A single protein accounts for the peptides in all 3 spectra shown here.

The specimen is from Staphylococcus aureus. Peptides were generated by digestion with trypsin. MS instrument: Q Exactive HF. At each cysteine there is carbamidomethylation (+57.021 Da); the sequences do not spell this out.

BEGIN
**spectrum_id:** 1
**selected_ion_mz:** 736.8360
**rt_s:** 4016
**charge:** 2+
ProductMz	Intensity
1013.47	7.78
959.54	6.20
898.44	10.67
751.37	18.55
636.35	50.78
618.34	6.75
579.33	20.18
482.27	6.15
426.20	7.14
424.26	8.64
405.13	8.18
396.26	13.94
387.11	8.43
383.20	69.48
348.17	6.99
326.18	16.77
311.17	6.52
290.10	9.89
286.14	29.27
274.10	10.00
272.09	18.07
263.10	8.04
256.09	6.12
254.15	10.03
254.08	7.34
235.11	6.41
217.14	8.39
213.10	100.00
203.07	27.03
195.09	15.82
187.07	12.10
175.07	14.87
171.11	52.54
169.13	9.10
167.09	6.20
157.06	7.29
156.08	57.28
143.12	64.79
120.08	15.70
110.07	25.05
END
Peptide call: VADSSDFDGPVGIGH, secure
Interpreted peaks:
ion	m/z
y1	156.08
y2	213.10
y3	326.18
y4	383.20
y5	482.27
y6	579.33
y7	636.35
y8	751.37
y9	898.44
y10	1013.47
b2	171.11
b3	286.14
y2-H2O	195.09
a2	143.12
internal-SS-H2O	157.06
internal-SS	175.07
internal-AD	187.07
internal-DS	203.07
internal-DF-CO	235.11
internal-GPV	254.15
internal-ADS-H2O	256.09
internal-DF	263.10
internal-DSS-H2O	272.09
internal-ADS	274.10
internal-DSS	290.10
internal-GPVG	311.17
internal-DSSD	405.13
internal-PVGIG	424.26
Imm-H	110.07
Imm-F	120.08

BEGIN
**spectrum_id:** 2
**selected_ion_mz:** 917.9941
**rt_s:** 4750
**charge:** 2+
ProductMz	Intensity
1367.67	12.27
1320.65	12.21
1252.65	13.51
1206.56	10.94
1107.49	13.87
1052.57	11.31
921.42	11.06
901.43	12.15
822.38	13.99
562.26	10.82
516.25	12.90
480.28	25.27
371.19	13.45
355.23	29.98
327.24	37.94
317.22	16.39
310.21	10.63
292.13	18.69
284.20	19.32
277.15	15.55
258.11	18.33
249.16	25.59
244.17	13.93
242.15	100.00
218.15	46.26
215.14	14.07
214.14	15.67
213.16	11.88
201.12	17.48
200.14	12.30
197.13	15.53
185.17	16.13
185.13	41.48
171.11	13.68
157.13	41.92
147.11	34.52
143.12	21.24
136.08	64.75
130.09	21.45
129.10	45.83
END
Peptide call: ALGLLDAEDKDTIYVAK, secure
Interpreted peaks:
ion	m/z
y1	147.11
y2	218.15
y3	317.22
y4	480.28
y9	1052.57
y11	1252.65
y12	1367.67
b2	185.13
b3	242.15
b4	355.23
y1-H2O	129.10
y1-NH3	130.09
y2-H2O	200.14
y2-NH3	201.12
a2	157.13
a4	327.24
internal-LG-CO	143.12
internal-LG	171.11
internal-TI-H2O	197.13
internal-TI	215.14
internal-IY-CO	249.16
internal-IY	277.15
internal-LGL	284.20
Imm-Y	136.08

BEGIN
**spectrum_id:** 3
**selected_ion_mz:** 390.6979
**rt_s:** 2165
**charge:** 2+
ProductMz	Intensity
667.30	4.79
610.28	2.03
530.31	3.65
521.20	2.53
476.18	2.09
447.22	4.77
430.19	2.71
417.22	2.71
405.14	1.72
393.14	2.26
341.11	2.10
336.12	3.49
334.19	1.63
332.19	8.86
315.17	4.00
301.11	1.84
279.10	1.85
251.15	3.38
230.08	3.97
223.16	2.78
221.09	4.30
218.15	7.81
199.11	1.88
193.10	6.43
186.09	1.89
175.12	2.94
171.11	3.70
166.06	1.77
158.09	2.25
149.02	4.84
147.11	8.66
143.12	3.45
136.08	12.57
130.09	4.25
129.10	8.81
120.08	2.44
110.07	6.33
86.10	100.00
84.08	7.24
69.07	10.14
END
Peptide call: IGYDNAK, secure
Interpreted peaks:
ion	m/z
y1	147.11
y2	218.15
y3	332.19
y4	447.22
y5	610.28
y6	667.30
b2	171.11
y1-H2O	129.10
y1-NH3	130.09
y3-NH3	315.17
y4-NH3	430.19
a2	143.12
internal-NA-CO	158.09
internal-NA	186.09
internal-GY-CO	193.10
internal-GY	221.09
internal-DN	230.08
internal-YD	279.10
internal-DNA	301.11
internal-GYD	336.12
internal-YDN	393.14
Imm-K-NH3	84.08
Imm-L/I	86.10
Imm-Y	136.08

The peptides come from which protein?
Glutamine--fructose-6-phosphate aminotransferase [isomerizing] (glmS, P64227).

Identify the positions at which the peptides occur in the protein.
IGYDNAK (8-14), VADSSDFDGPVGIGH (57-71), ALGLLDAEDKDTIYVAK (158-174).

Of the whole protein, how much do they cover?
6% (39 of 601 residues).